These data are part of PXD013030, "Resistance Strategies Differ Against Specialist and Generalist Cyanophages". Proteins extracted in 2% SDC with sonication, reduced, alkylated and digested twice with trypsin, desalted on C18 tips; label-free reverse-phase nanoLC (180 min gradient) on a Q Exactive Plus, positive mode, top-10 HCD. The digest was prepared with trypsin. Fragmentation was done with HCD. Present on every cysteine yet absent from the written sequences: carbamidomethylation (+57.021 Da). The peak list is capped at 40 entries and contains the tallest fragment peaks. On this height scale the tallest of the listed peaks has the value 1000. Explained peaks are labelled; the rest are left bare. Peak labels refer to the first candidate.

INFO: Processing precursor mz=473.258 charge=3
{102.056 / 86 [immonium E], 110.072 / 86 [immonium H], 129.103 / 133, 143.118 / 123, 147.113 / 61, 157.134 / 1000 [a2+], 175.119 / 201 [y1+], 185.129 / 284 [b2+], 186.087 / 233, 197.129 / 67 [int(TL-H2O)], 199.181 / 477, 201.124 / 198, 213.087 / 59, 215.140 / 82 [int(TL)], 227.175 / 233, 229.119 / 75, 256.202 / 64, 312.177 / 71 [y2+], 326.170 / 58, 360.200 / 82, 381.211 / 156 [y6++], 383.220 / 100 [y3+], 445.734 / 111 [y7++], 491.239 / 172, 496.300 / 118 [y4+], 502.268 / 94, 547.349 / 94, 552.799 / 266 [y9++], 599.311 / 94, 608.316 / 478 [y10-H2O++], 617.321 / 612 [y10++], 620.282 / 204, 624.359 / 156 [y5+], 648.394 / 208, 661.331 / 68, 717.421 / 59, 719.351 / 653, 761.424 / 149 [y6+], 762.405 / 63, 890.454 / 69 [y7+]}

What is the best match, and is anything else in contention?
1. AIETLEHQLAHR | almost certain

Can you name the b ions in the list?
b2.

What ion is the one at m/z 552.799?
Peak m/z 552.799 -> y9++: the last 9 residues (TLEHQLAHR), charge 2+.